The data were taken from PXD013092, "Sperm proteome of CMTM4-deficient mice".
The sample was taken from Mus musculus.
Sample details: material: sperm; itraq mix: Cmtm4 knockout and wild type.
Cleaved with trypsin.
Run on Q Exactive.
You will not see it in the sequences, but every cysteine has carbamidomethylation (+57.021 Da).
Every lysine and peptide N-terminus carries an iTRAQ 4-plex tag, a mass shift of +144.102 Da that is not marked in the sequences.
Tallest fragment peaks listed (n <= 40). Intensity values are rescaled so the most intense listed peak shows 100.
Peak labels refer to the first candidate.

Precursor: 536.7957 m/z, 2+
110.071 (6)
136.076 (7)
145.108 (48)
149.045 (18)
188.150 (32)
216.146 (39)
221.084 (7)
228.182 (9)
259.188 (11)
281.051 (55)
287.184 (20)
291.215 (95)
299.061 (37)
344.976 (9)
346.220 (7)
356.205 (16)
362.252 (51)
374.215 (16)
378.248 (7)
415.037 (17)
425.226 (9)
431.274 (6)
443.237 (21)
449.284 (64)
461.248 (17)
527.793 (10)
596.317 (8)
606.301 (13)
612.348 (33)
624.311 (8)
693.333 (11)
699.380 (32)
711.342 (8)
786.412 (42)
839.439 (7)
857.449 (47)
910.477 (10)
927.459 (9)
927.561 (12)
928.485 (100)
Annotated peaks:
136.076,Imm-Y
145.108,cleaved tag
188.150,a1
216.146,b1
259.188,a2
287.184,b2
291.215,y1
346.220,a3
356.205,b3-H2O
362.252,y2
374.215,b3
431.274,y3-H2O
443.237,b4-H2O
449.284,y3
461.248,b4
527.793,prec-H2O++
596.317,a5
606.301,b5-H2O
612.348,y4
624.311,b5
693.333,b6-H2O
699.380,y5
711.342,b6
786.412,y6
839.439,y7-H2O
857.449,y7
Top hit: AASSYSAK
Reliability: confident
Runners-up: none
Elemental formula: C41[13C]6H77N11[15N]2O15
Mass error: -3.3 ppm
Matched intensity: 69%
Protein's organism: Mus musculus
Measured neutral mass: 1071.577 Da
Order taken from the database: none